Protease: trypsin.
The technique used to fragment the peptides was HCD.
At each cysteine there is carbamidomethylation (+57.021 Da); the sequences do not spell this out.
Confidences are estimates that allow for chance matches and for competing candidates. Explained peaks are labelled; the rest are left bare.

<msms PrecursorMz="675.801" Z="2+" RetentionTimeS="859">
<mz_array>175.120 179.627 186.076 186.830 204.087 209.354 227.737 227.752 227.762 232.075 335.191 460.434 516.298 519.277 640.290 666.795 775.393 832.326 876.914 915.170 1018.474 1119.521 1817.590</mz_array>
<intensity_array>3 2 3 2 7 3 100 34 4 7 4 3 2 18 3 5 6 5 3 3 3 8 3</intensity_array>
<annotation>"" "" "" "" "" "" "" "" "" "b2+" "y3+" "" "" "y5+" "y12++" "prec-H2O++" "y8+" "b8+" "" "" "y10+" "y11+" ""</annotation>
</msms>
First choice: ACTDQGAQPSTSK
Confidence: high
Calculated mass: 1349.5881 Da; Backbone bonds with an ion: 6 of 12; Order not shown by the fragments: D4-Q5, G6-Q8, P9-S10, T11-K13